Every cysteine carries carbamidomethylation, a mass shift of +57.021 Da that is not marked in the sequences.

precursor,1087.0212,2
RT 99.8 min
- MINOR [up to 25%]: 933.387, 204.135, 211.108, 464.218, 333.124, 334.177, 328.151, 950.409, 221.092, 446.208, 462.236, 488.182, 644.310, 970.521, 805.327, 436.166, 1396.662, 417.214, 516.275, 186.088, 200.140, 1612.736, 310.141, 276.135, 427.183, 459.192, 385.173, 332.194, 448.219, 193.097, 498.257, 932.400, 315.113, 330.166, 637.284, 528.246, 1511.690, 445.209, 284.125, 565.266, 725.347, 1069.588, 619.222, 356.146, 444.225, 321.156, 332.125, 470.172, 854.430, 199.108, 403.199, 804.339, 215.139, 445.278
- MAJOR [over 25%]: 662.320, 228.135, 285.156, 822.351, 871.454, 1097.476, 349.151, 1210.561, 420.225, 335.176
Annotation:
  186.088 int(QG)
  193.097 int(GY-CO)
  199.108 int(PT)
  200.140 a2+
  204.135 y2+
  211.108 b2-NH3+
  215.139 int(LT)
  221.092 int(GY)
  228.135 b2+
  276.135 int(FQ)
  285.156 b3+
  310.141 int(PTE-H2O)
  328.151 int(PTE)
  330.166 int(LTD)
  334.177 int(GYL)
  335.176 y3+
  349.151 int(QGY)
  420.225 a4+
  436.166 int(FQC)
  446.208 y4-H2O+
  448.219 b4+
  459.192 int(PTEM)
  462.236 int(QGYL)
  464.218 y4+
  488.182 int(CPTE)
  565.266 y5+
  644.310 y6-H2O+
  662.320 y6+
  804.339 y7-H2O+
  805.327 y7-NH3+
  822.351 y7+
  932.400 y8-H2O+
  933.387 y8-NH3+
  950.409 y8+
  1097.476 y9+
  1210.561 y10+
  1396.662 y12+
  1612.736 y14+
Assignment: VQGYLTDSVIFQCPTEMGK
Conf.: high, 99%
Formula: C95H149N23O31S2 | Monoisotopic mass: 2172.0231 Da | Precursor mass error: +2.2 ppm | Backbone bonds with an ion: 14 of 18 | Protein: FAD dependent oxidoreductase (glpO, D5RC44) | Species: Fusobacterium nucleatum | Precursor neutral mass: 2172.028 Da

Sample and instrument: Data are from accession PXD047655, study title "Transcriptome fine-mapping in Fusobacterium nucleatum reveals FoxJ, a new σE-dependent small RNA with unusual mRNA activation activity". The sample derives from Fusobacterium nucleatum subsp. nucleatum ATCC 23726. Gel band excision with in-gel trypsin digestion, or reduction/alkylation, acetone precipitation, Lys-C/trypsin digestion of total protein; nanoLC-MS/MS on Orbitrap Fusion ETD with EASY-nLC 1000; MaxQuant label-free quantification. Recorded for this sample: strain: ATCC 23726; material: cells; genome: NZ_CP028109.1. The digest was prepared with trypsin. These are HCD spectra acquired on Orbitrap Fusion.